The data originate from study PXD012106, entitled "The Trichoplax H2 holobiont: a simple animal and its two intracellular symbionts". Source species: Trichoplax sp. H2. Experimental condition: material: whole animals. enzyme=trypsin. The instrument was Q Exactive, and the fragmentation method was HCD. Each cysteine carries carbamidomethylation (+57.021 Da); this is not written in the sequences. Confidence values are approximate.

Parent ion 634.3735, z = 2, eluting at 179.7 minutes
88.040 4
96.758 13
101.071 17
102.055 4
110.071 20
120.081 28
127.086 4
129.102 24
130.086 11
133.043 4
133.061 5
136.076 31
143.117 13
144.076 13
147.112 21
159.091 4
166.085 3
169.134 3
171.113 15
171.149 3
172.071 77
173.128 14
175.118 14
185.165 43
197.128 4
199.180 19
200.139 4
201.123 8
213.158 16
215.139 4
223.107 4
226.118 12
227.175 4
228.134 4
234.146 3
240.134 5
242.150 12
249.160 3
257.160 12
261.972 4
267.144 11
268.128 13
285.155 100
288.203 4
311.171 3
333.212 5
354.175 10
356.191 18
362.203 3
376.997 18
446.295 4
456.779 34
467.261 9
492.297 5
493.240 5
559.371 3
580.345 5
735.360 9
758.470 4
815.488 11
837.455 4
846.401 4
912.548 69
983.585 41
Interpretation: NGIAPGAQILSVK
Conf.: confident, 99%
Next best: none close
Calculated monoisotopic mass: 1266.7296 Da | Matched intensity: 68% | Bond coverage: 8 of 12 | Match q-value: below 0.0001 | Source protein: Tripeptidyl-peptidase 2 (TRIADDRAFT_61672, B3SBM8) | Position in protein: 346-358 | Residues whose order the peaks leave open: N1-G2, A7-I9, S11-V12
Matched peaks: immonium Q = 101.071 | y1-H2O = 129.102 | y1-NH3 = 130.086 | internal GI-CO = 143.117 | a2 = 144.076 | y1 = 147.112 | internal GI = 171.113 | b2 = 172.071 | internal LS-CO = 173.128 | internal IL-CO = 199.180 | internal LS = 201.123 | internal APG = 226.118 | internal IL = 227.175 | internal QI = 242.150 | a3 = 257.160 | b3-H2O = 267.144 | b3-NH3 = 268.128 | b3 = 285.155 | y3 = 333.212 | internal PGAQ = 354.175 | b4 = 356.191 | y4 = 446.295 | y9 2+ = 456.779 | internal PGAQI = 467.261 | y10 2+ = 492.297 | b6-NH3 = 493.240 | internal PGAQIL = 580.345 | y7 = 758.470 | y8 = 815.488 | y9 = 912.548 | y10 = 983.585